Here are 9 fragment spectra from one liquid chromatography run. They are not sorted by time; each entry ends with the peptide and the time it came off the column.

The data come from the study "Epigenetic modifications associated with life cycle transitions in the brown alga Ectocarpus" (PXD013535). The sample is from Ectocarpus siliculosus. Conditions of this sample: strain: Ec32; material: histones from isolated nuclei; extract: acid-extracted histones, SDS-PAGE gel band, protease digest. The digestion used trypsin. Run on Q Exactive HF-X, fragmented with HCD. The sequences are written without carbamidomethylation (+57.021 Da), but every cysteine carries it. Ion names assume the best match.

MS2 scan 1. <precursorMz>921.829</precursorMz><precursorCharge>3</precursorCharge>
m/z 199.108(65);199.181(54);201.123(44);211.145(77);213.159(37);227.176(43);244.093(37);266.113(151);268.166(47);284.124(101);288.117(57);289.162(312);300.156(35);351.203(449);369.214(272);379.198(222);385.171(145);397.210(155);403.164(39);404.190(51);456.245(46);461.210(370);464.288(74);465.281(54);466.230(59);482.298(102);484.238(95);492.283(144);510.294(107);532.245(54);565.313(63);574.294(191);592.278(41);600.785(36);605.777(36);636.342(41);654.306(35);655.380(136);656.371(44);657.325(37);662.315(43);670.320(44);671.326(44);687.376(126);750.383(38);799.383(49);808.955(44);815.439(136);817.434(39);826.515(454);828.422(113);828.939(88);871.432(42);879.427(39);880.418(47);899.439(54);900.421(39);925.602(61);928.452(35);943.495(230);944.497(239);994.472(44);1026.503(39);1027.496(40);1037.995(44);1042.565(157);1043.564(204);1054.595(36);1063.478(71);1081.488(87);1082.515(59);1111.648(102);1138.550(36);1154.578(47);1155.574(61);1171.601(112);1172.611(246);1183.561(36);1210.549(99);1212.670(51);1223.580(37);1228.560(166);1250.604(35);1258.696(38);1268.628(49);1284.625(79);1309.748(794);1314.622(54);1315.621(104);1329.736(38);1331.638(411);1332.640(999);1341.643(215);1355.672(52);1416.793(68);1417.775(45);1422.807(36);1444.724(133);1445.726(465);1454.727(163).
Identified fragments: internal TGE = 288.117; internal IPTG = 369.214; internal PTGE = 385.171; internal PTGEV = 484.238; b10-H2O^2 = 532.245; b5 = 565.313; b11-H2O^2 = 605.777; b6 = 636.342; y12^2 = 655.380; b12-H2O^2 = 662.315; b12^2 = 671.326; b7 = 750.383; y7 = 826.515; b8 = 879.427; b9 = 994.472; b10-H2O = 1063.478; b10 = 1081.488; y10 = 1111.648; b11-H2O = 1210.549; y11 = 1212.670; b11 = 1228.560; y12 = 1309.748; b12 = 1341.643; y13 = 1422.807; b13 = 1454.727
Candidates:
* TNHLVANEDSFLIPTGEVPLTNLLR, very high, 99%
Likely also present: EGPIICEVQQLLGDNR, 2+, precursor 920.97. Ions: b3 = 284.124; y2 = 289.162; b4 = 397.210; y3 = 404.190; y4 = 461.210; b5 = 510.294; y5 = 574.294; b6 = 670.320; y6 = 687.376; y7 = 815.439; y8 = 943.495; y9 = 1042.565; y10 = 1171.601; y11 = 1331.638; y12 = 1444.724
Retention time: 91.1 min

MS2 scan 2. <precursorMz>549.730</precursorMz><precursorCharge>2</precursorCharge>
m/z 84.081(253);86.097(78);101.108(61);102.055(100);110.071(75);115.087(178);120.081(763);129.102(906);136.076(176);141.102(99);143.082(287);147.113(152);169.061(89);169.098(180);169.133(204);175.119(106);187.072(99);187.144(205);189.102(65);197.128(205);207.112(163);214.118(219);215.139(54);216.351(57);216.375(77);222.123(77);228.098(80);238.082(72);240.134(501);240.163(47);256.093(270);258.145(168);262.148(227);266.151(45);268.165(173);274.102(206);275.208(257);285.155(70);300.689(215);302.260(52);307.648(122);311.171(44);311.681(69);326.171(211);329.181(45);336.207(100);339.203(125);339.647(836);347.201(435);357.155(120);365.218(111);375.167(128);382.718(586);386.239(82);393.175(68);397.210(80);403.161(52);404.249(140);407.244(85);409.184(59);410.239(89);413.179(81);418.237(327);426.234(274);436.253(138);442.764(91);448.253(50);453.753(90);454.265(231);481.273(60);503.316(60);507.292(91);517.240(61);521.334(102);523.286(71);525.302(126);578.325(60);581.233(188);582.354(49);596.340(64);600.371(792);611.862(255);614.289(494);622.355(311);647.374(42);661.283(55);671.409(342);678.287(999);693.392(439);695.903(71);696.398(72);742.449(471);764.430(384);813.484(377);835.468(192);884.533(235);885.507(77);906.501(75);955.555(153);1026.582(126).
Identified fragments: a1 = 102.055; immonium F = 120.081; b2-H2O = 169.061; y1 = 175.119; b2 = 187.072; b3-H2O = 256.093; y2 = 262.148; b3 = 274.102; y6-CH4SO^2 = 307.648; y6^2 = 339.647; b4-H2O = 403.161; y3 = 409.184; y7^2 = 413.179; y5 = 581.233; y6-CH4SO = 614.289; y6 = 678.287
Candidates:
* EGSFPGDM[Oxidation]SR, very high, 99%
Likely also present: KEPAPVAAAAAAPVEKK, 3+, precursor 549.99. Ions: y1 = 147.113; b2 = 258.145; y2 = 275.208; y3 = 404.249; b4 = 426.234; y4 = 503.316; b5 = 523.286; y5 = 600.371; b6 = 622.355; y6 = 671.409; b7 = 693.392; b8 = 764.430; y8 = 813.484; b9 = 835.468; b10 = 906.501; y10 = 955.555
Retention time: 29.2 min

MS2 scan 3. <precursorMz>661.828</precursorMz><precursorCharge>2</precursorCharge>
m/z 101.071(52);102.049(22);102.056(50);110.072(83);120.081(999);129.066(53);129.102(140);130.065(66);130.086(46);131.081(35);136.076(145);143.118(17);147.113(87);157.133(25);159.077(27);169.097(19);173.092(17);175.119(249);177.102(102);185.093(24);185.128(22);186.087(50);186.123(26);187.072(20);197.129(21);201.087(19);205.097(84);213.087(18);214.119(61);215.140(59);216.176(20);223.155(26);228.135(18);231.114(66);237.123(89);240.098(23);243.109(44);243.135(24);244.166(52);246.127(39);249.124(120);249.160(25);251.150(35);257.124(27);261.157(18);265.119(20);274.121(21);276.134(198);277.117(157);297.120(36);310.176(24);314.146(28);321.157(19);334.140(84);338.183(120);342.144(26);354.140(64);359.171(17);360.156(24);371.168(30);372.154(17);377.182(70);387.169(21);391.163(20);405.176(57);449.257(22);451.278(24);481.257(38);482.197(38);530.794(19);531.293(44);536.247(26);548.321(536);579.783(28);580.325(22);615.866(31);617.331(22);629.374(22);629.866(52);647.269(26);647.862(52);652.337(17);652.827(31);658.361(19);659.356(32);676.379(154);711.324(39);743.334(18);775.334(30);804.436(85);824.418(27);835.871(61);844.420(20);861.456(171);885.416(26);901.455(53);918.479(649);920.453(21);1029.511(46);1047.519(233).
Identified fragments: a2 = 101.071; immonium E = 102.056; immonium F = 120.081; b2 = 129.066; immonium Y = 136.076; internal EG-CO = 159.077; y1 = 175.119; internal GF-CO = 177.102; internal GQ = 186.087; internal EG = 187.072; internal GF = 205.097; internal GGQ = 243.109; internal FE-CO = 249.124; internal QQ = 257.124; b3 = 276.134; internal FE = 277.117; internal GQQ = 314.146; y2-NH3 = 321.157; internal GFE = 334.140; y2 = 338.183; internal GGQQ = 371.168; internal EGGQ = 372.154; a4 = 377.182; b4-H2O = 387.169; internal GFEG = 391.163; b4 = 405.176; y4-NH3 = 531.293; y4 = 548.321; p-H2O^2 = 652.827; y5-NH3 = 659.356; y5 = 676.379; b8 = 775.334; y6 = 804.436; y7 = 861.456; y8-NH3 = 901.455; y8 = 918.479; y9-H2O = 1029.511; y9 = 1047.519
Candidates:
* AGFEGGQQPLYR, very high, 99%
Retention time: 43.9 min

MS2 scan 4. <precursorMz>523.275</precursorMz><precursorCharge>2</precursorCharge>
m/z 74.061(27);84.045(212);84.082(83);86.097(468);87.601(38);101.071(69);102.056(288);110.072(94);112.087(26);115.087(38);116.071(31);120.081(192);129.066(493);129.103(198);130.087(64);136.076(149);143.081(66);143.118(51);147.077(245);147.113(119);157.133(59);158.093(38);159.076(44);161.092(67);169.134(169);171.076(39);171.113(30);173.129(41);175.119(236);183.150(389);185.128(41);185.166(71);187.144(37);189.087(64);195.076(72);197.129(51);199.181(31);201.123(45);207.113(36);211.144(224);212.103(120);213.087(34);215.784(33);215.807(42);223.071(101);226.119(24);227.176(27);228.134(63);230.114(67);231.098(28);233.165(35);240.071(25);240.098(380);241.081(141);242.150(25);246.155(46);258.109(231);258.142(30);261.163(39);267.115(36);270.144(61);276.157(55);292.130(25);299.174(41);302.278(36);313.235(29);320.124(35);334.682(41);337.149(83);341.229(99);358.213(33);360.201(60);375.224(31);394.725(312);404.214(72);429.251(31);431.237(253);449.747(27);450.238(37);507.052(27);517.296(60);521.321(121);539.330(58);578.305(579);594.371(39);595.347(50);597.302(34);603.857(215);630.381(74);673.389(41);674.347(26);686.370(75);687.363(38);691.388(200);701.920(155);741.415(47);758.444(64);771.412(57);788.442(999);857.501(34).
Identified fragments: immonium E-H2O = 84.045; immonium L/I = 86.097; immonium Q = 101.071; a1 = 102.056; immonium R-NH3 = 112.087; immonium F = 120.081; y1-NH3 = 158.093; y1 = 175.119; internal PL-CO = 183.150; internal PL = 211.144; internal QP = 226.119; a2 = 230.114; b2-H2O = 240.098; b2-NH3 = 241.081; y2 = 246.155; b2 = 258.109; b3-H2O = 337.149; internal PLF = 358.213; y3 = 360.201; y7^2 = 394.725; internal PLFA = 429.251; y4 = 431.237; b4-H2O = 450.238; y5 = 578.305; b5-H2O = 597.302; y6 = 691.388; y7-NH3 = 771.412; y7 = 788.442
Candidates:
* EQPLFANAR, very high, 99%
Retention time: 40.9 min

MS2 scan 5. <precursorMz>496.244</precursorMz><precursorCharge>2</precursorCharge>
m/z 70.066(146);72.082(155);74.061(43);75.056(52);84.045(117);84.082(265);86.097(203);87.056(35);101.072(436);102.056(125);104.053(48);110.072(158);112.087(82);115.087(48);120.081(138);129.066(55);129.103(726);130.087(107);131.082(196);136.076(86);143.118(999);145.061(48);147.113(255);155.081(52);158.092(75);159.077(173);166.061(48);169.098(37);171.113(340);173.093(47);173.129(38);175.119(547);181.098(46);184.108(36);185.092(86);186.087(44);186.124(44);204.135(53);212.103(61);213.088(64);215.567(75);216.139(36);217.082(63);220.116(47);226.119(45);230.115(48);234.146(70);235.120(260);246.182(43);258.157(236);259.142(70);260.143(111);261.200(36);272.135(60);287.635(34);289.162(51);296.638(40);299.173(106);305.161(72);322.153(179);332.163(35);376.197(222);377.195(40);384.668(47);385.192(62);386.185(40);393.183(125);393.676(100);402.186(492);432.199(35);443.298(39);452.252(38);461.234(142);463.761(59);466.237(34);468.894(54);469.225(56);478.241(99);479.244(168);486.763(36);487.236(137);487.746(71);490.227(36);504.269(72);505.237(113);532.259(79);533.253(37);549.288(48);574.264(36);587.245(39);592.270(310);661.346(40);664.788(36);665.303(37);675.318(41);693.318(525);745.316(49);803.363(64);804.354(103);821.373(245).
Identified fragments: immonium T = 74.061; immonium E-H2O = 84.045; immonium L/I = 86.097; immonium N = 87.056; immonium Q = 101.072; immonium E = 102.056; immonium R-NH3 = 112.087; a2 = 143.118; y1-NH3 = 158.092; b2 = 171.113; y1 = 175.119; y2-NH3 = 272.135; y5-H2O^2 = 287.635; y2 = 289.162; y5^2 = 296.638; b3 = 299.173; y3 = 376.197; y7-H2O^2 = 402.186; p-H2O^2 = 487.236; y4 = 505.237; y5-H2O = 574.264; y5 = 592.270; y6 = 693.318; y7-H2O = 803.363; y7-NH3 = 804.354; y7 = 821.373
Candidates:
* GIQTSESNR, very high, 99%
Retention time: 19.0 min

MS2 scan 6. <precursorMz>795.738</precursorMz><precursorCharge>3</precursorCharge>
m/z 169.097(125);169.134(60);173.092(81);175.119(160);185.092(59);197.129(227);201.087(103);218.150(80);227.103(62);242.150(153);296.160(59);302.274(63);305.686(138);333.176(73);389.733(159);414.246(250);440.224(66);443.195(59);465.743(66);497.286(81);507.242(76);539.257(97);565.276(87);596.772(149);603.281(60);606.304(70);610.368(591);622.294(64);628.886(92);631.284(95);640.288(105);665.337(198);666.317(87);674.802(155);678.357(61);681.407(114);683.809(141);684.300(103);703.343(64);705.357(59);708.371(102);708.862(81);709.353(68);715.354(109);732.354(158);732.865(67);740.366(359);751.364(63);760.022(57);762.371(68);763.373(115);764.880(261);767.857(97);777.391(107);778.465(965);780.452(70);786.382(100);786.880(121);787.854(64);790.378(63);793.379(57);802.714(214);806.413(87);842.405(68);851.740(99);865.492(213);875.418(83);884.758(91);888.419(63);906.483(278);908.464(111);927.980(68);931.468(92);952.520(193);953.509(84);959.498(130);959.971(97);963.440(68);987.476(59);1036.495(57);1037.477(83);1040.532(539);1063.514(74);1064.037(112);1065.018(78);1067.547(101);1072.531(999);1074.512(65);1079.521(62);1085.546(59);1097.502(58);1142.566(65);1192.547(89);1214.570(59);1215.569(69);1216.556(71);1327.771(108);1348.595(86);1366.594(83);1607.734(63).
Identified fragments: internal PA = 169.097; internal VP-CO = 169.134; y1 = 175.119; internal SP = 185.092; internal VP = 197.129; internal PE = 227.103; b3 = 242.150; y6^2 = 305.686; y8^2 = 389.733; y4 = 414.246; internal PEGR = 440.224; y6 = 610.368; internal PEGRPQ = 665.337; y7 = 681.407; y15-CH4SO^2 = 708.371; y21^3 = 715.354; y15^2 = 740.366; y8 = 778.465; y9 = 865.492; b18^2 = 888.419; b9 = 906.483; y10 = 952.520; y19^2 = 959.498; y21-CH4SO^2 = 1040.532; y21-H2O^2 = 1063.514; y11 = 1067.547; y21^2 = 1072.531; y12 = 1214.570; y12+i = 1215.569; b16 = 1607.734
Candidates:
* AAVPEGRPQPPAM[Oxidation]DSSPAPVPAAR, very high, 99%
Retention time: 42.3 min

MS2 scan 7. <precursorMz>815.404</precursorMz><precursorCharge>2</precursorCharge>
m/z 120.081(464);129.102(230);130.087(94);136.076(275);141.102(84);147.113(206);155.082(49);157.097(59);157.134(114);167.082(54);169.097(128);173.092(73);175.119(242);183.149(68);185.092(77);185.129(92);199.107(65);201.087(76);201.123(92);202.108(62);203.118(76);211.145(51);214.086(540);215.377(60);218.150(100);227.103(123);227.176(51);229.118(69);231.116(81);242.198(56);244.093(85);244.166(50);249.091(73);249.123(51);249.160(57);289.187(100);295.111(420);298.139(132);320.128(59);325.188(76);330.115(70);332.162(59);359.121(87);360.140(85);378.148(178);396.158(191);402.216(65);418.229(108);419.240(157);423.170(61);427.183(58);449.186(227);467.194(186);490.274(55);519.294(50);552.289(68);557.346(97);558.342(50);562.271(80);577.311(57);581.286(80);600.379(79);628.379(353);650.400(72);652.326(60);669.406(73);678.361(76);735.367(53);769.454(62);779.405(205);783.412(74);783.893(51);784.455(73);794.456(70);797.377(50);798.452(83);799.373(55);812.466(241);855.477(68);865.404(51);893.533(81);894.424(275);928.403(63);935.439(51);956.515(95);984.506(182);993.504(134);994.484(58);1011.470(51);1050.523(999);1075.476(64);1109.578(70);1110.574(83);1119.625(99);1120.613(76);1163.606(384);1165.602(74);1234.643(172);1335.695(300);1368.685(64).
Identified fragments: immonium F = 120.081; y1 = 175.119; b2 = 295.111; internal M[Oxidation]TA = 320.128; b3-CH4SO = 332.162; b3-H2O = 378.148; b3 = 396.158; y3-NH3 = 402.216; y3 = 419.240; b4-H2O = 449.186; b4 = 467.194; y4 = 490.274; b5-H2O = 562.271; y5 = 577.311; y6 = 678.361; y7 = 779.405; y8 = 894.424; y9 = 993.504; y10 = 1050.523; y11 = 1163.606; y12 = 1234.643; y13 = 1335.695
Candidates:
* FM[Oxidation]TAIGVDTTSAPFR, very high, 99%
Likely also present: RVTSLAPSPAEEEFEM[Oxidation]AYEAAK, 3+, precursor 814.72. Ions: y1 = 147.113; y2 = 218.150; y3 = 289.187; y4 = 418.229; b6 = 628.379; y6 = 652.326; b8 = 812.466; y8 = 928.403; y9 = 1075.476
Retention time: 66.0 min

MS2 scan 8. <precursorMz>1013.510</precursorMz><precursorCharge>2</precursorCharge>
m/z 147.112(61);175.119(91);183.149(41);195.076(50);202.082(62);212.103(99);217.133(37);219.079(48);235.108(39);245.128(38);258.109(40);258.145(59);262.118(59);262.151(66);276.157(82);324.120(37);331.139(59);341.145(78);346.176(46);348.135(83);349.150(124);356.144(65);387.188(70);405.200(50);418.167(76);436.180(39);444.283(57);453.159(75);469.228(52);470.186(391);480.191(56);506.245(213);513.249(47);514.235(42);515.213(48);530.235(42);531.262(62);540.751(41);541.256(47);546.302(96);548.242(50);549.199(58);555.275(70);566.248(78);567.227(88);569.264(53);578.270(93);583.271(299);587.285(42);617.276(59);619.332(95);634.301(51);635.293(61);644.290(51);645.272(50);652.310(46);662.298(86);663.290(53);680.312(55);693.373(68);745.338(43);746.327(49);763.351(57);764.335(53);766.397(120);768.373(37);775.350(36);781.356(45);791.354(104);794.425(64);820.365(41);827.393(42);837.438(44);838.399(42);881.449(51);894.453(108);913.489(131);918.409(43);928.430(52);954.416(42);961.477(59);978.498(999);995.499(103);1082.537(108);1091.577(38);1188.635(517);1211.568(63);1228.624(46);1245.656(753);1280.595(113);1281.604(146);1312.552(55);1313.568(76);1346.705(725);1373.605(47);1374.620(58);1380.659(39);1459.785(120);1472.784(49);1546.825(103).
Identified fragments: y1 = 175.119; internal NS = 202.082; b2 = 219.079; internal SF = 235.108; y2-NH3 = 245.128; internal FN = 262.118; y2 = 262.151; internal SFN-H2O = 331.139; b3-H2O = 348.135; internal SFN = 349.150; internal SFNS = 436.180; b4 = 480.191; y5 = 546.302; b5 = 567.227; a6 = 652.310; b6-H2O = 662.298; b6-NH3 = 663.290; b6 = 680.312; y6 = 693.373; b7-H2O = 763.351; b7-NH3 = 764.335; b7 = 781.356; y7 = 794.425; b8-H2O = 820.365; y8 = 881.449; b9-NH3 = 918.409; y9-NH3 = 961.477; y9 = 978.498; y10 = 1091.577; y11 = 1188.635; y12-NH3 = 1228.624; y12 = 1245.656; y13 = 1346.705; y14 = 1459.785; y15 = 1546.825
Candidates:
* MSFNSLTGPIPSTFGNLSR, very high, 99%
Retention time: 84.7 min

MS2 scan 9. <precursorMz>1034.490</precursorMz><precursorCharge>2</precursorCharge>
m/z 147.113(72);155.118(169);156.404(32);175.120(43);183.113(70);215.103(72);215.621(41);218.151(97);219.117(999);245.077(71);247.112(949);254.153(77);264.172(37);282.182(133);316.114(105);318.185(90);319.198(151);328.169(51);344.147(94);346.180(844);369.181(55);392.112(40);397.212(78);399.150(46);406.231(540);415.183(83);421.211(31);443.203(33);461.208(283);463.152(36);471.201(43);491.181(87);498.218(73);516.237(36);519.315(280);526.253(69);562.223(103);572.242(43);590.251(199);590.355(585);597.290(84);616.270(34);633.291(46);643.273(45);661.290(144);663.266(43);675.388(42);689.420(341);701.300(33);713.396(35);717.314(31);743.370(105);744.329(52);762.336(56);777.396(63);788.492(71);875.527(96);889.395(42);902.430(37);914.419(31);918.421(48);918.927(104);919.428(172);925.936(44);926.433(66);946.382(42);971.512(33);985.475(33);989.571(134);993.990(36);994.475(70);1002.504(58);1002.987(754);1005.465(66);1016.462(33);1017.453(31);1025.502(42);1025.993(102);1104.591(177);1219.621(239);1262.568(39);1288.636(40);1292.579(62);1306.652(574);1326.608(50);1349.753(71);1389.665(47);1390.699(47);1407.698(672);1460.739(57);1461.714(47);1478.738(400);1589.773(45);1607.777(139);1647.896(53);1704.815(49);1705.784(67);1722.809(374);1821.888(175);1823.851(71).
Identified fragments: y1 = 147.113; b2-CH4SO = 183.113; internal VD = 215.103; y2 = 218.151; a2 = 219.117; internal DE = 245.077; b2 = 247.112; b3-CH4SO = 282.182; internal DEA = 316.114; a3 = 318.185; y3 = 319.198; b3-H2O = 328.169; internal VDE = 344.147; b3 = 346.180; b4-CH4SO = 397.212; y4 = 406.231; internal VDEA = 415.183; b4 = 461.208; y5 = 519.315; b5-CH4SO = 526.253; b5-H2O = 572.242; b5 = 590.251; y6 = 590.355; b6-CH4SO = 597.290; a6 = 633.291; b6-H2O = 643.273; b6 = 661.290; y7 = 689.420; b7-H2O = 744.329; b7 = 762.336; y8 = 788.492; y9 = 875.527; y18-H2O^2 = 902.430; b9-H2O = 946.382; y10 = 989.571; y11 = 1104.591; y12 = 1219.621; y13-H2O = 1288.636; y13 = 1306.652; y14 = 1407.698; y15-H2O = 1460.739; y15-NH3 = 1461.714; y15 = 1478.738; y16-H2O = 1589.773; y16 = 1607.777; y17-NH3 = 1705.784; y17 = 1722.809; y18 = 1821.888
Candidates:
* M[Oxidation]VVDEATSDDNSVVALSTAK, very high, 99%
Retention time: 55.9 min